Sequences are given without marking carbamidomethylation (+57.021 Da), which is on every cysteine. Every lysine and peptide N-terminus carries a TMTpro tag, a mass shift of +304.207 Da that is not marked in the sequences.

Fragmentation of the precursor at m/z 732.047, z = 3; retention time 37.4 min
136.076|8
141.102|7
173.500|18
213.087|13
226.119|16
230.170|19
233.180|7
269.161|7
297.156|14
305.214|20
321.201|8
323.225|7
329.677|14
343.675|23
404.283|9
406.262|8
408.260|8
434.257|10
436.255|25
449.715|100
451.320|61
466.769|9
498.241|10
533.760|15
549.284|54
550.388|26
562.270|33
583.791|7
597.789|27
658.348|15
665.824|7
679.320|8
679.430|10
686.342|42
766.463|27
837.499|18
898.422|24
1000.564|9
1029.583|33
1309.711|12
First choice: EDHPDPAGAYASEVK [99%]
Mods: only the fixed ones | Molecular formula: C84[13C]14H150N20[15N]4O32 | Share of listed intensity explained: 75% | Backbone bonds with an ion: 13 of 14 | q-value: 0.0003 | Stretches of unproven order: P4-D5
Ions assigned: 136.076 [Y immonium], 213.087 [internal-PD], 226.119 [internal-PAG], 297.156 [internal-PAGA], 305.214 [whole tag], 343.675 [b3++], 406.262 [a1], 434.257 [b1], 449.715 [b5++], 451.320 [y1], 498.241 [b6++], 533.760 [b7++], 549.284 [b2], 550.388 [y2], 562.270 [b8++], 597.789 [b9++], 658.348 [a3], 679.320 [b10++], 679.430 [y3], 686.342 [b3], 766.463 [y4], 837.499 [y5], 898.422 [b5], 1000.564 [y6]

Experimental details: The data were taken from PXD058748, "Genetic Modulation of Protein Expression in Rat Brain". The sample analysed here came from Rattus norvegicus. Recorded for this sample: material: whole brain. The proteins underwent trypsin digestion. Data were collected with HCD fragmentation on Orbitrap Fusion.